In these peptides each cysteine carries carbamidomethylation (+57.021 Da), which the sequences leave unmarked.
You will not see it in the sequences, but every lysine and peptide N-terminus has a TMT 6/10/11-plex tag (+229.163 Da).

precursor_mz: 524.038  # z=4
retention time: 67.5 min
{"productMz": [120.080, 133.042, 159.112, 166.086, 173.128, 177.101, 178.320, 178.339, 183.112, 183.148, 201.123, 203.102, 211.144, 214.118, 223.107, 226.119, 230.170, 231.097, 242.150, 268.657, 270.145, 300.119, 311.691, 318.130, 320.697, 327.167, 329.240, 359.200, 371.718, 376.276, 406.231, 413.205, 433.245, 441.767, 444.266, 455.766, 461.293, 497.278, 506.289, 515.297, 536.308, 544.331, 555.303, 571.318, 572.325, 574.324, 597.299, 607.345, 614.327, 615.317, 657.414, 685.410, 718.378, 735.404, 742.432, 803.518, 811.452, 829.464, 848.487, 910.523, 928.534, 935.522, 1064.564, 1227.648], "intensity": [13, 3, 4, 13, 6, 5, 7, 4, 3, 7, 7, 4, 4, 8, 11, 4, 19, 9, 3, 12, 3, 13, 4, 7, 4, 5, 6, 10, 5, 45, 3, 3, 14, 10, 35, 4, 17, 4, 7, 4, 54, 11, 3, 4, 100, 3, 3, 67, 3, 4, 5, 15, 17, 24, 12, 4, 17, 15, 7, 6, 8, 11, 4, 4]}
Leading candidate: VN[Deamidated]QIGSVTESLQACK (moderate); alternatively VN[Deamidated]QIGSVTESIQACK (very weak)
Mass alone cannot separate the I and L versions.
Measured neutral mass: 2092.123 Da
Identified fragments for the first candidate:
ion	m/z
y1+	376.276
y2+	536.308
y2++	268.657
y3+	607.345
y4+	735.404
y5+	848.487
y6+	935.522
y7+	1064.564
b1+	329.240
b2+	444.266
b3+	572.325
b4+	685.410
b5+	742.432
b6+	829.464
b7+	928.534
y4-NH3+	718.378
b3-NH3+	555.303
b6-H2O+	811.452
b7-H2O+	910.523
b10-H2O+	1227.648
a3+	544.331
a4+	657.414
VT-CO internal	173.128
VT-H2O internal	183.112
VT internal	201.123
TE-CO internal	203.102
TE internal	231.097
QI internal	242.150
TES-H2O internal	300.119
TES internal	318.130
immonium C(cam)	133.042
intact tag	230.170

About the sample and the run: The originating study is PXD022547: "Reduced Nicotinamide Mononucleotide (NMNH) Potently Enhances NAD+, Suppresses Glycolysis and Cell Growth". Material from Homo sapiens was analysed. Sample details: material: cultured cells. The peptides come from proteins digested with trypsin. The measurements used Orbitrap Fusion Lumos as the mass spectrometer and HCD for fragmentation.